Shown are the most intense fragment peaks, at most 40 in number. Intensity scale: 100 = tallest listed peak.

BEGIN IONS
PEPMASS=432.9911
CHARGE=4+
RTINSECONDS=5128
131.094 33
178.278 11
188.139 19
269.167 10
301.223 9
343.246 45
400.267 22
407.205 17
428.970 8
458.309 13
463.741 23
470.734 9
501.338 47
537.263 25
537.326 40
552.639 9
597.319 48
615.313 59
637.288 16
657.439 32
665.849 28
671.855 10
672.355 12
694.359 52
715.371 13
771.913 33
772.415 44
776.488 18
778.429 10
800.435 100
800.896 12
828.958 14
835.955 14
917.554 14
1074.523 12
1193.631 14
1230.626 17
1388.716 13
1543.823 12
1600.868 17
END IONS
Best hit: GLLSIRYPM[Oxidation]EHGIVK
Match confidence: 0.99
Runners-up: nothing close
Precursor mass error: -2.3 ppm
Intensity explained: 81%
Bond coverage: 11 of 14
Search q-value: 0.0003
Precursor neutral mass: 1727.935 Da
Order taken from the database: Y7-P8, M9-E10, I13-V14
Fragment assignments:
- 131.094: z_1
- 343.246: z_3
- 400.267: z_4
- 537.326: z_5
- 269.167: z_5^2
- 407.205: z_7^2
- 537.263: z_9^2
- 615.313: z_10^2
- 671.855: z_11^2
- 715.371: z_12^2
- 771.913: z_13^2
- 552.639: z_14^3
- 188.139: c_2
- 301.223: c_3
- 501.338: c_5
- 657.439: c_6
- 917.554: c_8
- 1193.631: c_10
- 597.319: c_10^2
- 665.849: c_11^2
- 694.359: c_12^2
- 800.435: c_14^2
- 1074.523: z_9+1
- 1230.626: z_10+1
- 1543.823: z_13+1
- 672.355: z_11^2+i
- 772.415: z_13^2+i

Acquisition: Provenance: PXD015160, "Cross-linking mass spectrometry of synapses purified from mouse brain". The sample analysed here came from Mus musculus. Cross-linking mass spectrometry of mouse hippocampal synaptosomes cross-linked with DSSO to map synaptic protein complexes. Three biologically independent replicates were analysed, each fractionated by strong cation exchange. The peptides come from proteins digested with trypsin. MS/MS on LTQ Orbitrap, fragmentation by ETD.